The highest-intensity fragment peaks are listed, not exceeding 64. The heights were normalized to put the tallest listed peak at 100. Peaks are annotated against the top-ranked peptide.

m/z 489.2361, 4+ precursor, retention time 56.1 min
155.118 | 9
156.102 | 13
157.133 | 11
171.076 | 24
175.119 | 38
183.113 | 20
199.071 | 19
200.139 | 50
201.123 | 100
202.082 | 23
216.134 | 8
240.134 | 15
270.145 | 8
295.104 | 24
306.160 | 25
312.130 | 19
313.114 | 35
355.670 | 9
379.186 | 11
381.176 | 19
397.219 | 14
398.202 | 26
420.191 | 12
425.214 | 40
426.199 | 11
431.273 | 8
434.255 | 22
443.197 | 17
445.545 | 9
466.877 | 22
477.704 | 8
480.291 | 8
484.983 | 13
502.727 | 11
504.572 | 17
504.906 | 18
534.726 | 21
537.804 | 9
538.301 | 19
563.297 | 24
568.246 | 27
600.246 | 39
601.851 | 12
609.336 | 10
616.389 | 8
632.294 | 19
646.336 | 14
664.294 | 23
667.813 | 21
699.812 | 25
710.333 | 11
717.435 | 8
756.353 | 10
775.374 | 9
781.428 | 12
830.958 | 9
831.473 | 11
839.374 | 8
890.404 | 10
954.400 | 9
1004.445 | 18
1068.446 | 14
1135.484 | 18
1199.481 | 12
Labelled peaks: 175.12 is y1; 199.07 is b2-17; 200.14 is internal AK; 202.08 is internal SN; 306.16 is y2; 312.13 is b3-18; 313.11 is b3-17; 355.67 is y5(2+); 420.19 is y6(2+); 425.21 is b4-18; 426.20 is b4-17; 434.26 is y3; 443.20 is y10(3+); 466.88 is y11(3+); 477.70 is y7(2+); 484.98 is precursor-17(4+); 502.73 is y8-64(2+); 504.57 is y12(3+); 504.91 is y12(3+) 13C; 534.73 is y8(2+); 538.30 is b5-18; 563.30 is y4; 568.25 is y9-64(2+); 600.25 is y9(2+); 609.34 is b6-18; 632.29 is y10-64(2+); 646.34 is y5-64; 664.29 is y10(2+); 667.81 is y11-64(2+); 699.81 is y11(2+); 710.33 is y5; 756.35 is y12(2+); 775.37 is y6-64; 839.37 is y6; 890.40 is b15(2+); 954.40 is y7; 1004.45 is y8-64; 1068.45 is y8; 1135.48 is y9-64; 1199.48 is y9
Candidate peptides:
- QSNILAKMNDEM[+15.9949]EKMR (prob. 99%)
Mods: oxidation on M12
Chemical formula: C78H136N24O28S3
Error: +1.8 ppm
Intensity explained: 66%
Measured neutral mass: 1952.915 Da
Stretches of unproven order: Q1-I4

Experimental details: Species listed for the study: Homo sapiens and Doryteuthis pealeii. The sample was digested using trypsin. Fragment spectra were generated by HCD and measured on Orbitrap Exploris 480.